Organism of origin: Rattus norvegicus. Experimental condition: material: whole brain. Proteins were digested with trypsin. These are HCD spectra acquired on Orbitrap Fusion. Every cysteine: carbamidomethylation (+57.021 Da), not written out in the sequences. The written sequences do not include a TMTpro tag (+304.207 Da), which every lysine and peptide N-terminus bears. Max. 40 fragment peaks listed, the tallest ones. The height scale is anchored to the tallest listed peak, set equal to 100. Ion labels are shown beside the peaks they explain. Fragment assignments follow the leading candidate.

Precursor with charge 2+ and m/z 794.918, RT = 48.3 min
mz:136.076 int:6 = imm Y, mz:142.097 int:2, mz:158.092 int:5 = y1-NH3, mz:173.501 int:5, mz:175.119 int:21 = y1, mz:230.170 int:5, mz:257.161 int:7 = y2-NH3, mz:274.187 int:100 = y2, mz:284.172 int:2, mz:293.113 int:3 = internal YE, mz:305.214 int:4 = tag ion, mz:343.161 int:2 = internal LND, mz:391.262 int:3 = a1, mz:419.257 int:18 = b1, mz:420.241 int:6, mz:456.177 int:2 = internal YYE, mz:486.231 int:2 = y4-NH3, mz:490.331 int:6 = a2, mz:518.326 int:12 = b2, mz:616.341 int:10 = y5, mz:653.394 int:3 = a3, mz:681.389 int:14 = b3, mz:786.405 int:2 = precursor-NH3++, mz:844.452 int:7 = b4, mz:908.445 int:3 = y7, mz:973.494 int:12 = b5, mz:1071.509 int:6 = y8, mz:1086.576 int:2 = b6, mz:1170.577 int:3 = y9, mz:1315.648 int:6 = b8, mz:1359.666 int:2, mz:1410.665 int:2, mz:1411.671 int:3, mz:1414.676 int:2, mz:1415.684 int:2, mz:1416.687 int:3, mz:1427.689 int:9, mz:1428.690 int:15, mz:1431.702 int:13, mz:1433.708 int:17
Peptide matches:
- NVYYELNDVR (99%)
Formula: C65[13C]7H110N16[15N]2O22; Calculated mass: 1587.8218 Da; Cleavages seen: 8 of 9